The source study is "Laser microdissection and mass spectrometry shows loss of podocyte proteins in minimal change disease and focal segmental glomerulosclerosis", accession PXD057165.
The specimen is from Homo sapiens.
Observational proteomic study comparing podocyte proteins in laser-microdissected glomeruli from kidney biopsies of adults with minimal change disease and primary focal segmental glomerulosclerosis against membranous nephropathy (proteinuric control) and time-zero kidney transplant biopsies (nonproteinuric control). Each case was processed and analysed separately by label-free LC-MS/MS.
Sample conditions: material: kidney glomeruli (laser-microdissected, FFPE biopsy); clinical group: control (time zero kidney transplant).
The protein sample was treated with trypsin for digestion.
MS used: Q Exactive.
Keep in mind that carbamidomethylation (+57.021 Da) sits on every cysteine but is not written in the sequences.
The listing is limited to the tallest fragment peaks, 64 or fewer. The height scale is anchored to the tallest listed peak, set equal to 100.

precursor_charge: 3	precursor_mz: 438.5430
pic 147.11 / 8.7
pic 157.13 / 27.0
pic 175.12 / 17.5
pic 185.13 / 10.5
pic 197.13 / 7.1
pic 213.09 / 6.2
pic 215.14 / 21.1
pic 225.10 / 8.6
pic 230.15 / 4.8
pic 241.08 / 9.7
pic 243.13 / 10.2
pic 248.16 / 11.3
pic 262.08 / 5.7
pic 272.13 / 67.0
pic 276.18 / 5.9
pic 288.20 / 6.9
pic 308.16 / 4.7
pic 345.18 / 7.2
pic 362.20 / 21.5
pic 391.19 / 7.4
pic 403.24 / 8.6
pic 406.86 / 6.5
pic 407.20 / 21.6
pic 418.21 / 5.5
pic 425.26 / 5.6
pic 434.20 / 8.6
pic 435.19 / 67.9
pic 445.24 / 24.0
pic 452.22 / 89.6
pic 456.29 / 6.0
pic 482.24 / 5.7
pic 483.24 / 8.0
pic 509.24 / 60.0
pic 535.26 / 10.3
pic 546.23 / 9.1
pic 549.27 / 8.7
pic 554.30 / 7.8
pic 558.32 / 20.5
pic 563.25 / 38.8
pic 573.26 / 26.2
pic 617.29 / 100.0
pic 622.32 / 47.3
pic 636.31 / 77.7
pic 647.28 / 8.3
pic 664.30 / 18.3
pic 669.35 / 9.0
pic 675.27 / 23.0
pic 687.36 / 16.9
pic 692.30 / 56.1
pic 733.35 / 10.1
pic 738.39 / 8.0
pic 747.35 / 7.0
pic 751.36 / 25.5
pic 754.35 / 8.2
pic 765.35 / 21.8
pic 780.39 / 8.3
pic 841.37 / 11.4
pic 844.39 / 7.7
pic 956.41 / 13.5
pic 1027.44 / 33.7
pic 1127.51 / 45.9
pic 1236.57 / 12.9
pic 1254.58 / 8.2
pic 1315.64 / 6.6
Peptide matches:
* RDYQELM(+15.99)NTK - 99%
Monoisotopic mass: 1312.6082 Da; Mass error: -0.7 ppm; Explained intensity: 44%; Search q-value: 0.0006; Protein: Keratin, type II cytoskeletal 1 (KRT1, P04264); Position in protein: 463-472; Measured neutral mass: 1312.607 Da; Specificity: one end was not made by the enzyme; Residues the ladder does not order: R1-D2
Fragment matches:
pic 147.11 / 8.7 y1
pic 157.13 / 27.0 ?
pic 175.12 / 17.5 ?
pic 185.13 / 10.5 ?
pic 197.13 / 7.1 ?
pic 213.09 / 6.2 ?
pic 215.14 / 21.1 ?
pic 225.10 / 8.6 ?
pic 230.15 / 4.8 y2-H2O
pic 241.08 / 9.7 ?
pic 243.13 / 10.2 ?
pic 248.16 / 11.3 y2
pic 262.08 / 5.7 ?
pic 272.13 / 67.0 b2
pic 276.18 / 5.9 ?
pic 288.20 / 6.9 ?
pic 308.16 / 4.7 ?
pic 345.18 / 7.2 y3-NH3
pic 362.20 / 21.5 y3
pic 391.19 / 7.4 ?
pic 403.24 / 8.6 ?
pic 406.86 / 6.5 ?
pic 407.20 / 21.6 a3
pic 418.21 / 5.5 ?
pic 425.26 / 5.6 ?
pic 434.20 / 8.6 ?
pic 435.19 / 67.9 b3
pic 445.24 / 24.0 y4-CH4SO
pic 452.22 / 89.6 ?
pic 456.29 / 6.0 ?
pic 482.24 / 5.7 ?
pic 483.24 / 8.0 ?
pic 509.24 / 60.0 y4
pic 535.26 / 10.3 a4
pic 546.23 / 9.1 b4-NH3
pic 549.27 / 8.7 ?
pic 554.30 / 7.8 ?
pic 558.32 / 20.5 y5-CH4SO
pic 563.25 / 38.8 b4
pic 573.26 / 26.2 ?
pic 617.29 / 100.0 ?
pic 622.32 / 47.3 y5
pic 636.31 / 77.7 ?
pic 647.28 / 8.3 ?
pic 664.30 / 18.3 a5
pic 669.35 / 9.0 ?
pic 675.27 / 23.0 b5-NH3
pic 687.36 / 16.9 y6-CH4SO
pic 692.30 / 56.1 b5
pic 733.35 / 10.1 y6-H2O
pic 738.39 / 8.0 ?
pic 747.35 / 7.0 ?
pic 751.36 / 25.5 y6
pic 754.35 / 8.2 ?
pic 765.35 / 21.8 ?
pic 780.39 / 8.3 ?
pic 841.37 / 11.4 ?
pic 844.39 / 7.7 ?
pic 956.41 / 13.5 ?
pic 1027.44 / 33.7 ?
pic 1127.51 / 45.9 ?
pic 1236.57 / 12.9 ?
pic 1254.58 / 8.2 ?
pic 1315.64 / 6.6 ?